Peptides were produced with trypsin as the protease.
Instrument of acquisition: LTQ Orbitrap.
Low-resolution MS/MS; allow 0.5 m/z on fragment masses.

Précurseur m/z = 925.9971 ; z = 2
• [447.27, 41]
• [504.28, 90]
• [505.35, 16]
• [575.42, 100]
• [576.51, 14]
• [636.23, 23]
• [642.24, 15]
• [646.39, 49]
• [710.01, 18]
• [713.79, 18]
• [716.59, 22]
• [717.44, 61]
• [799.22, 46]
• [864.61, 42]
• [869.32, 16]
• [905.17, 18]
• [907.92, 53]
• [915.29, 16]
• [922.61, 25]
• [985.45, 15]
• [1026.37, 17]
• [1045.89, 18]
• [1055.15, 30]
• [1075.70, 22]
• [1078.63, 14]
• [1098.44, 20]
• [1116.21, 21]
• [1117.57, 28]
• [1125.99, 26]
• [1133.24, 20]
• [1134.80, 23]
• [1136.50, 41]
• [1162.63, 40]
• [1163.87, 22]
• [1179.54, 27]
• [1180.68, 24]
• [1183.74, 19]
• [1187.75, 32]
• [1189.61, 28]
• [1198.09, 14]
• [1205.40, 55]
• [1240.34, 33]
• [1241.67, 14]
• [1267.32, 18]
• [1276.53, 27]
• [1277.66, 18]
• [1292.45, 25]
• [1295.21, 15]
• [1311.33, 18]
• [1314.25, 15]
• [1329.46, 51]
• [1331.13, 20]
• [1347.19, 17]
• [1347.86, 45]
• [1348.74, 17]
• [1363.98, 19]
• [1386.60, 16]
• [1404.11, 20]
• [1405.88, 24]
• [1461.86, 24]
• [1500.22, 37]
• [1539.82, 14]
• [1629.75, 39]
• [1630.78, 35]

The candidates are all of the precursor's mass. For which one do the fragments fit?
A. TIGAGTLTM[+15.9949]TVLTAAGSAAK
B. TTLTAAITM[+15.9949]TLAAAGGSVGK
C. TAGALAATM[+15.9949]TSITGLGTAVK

Select B (TTLTAAITM[+15.9949]TLAAAGGSVGK). Matches (b and y ions) = 5 for A, 14 for B and 2 for C.

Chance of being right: 99%
Peak labels:
447.27  y5
504.28  y6
505.35  y6 isotope
575.42  y7
576.51  y7 isotope
646.39  y8
717.44  y9
1078.63  y12
1134.80  b11
1179.54  y13
1180.68  y13 isotope
1276.53  b13
1277.66  b13 isotope
1292.45  y14
1347.86  b14
1348.74  b14 isotope
1363.98  y15
1386.60  b15-18
1461.86  b16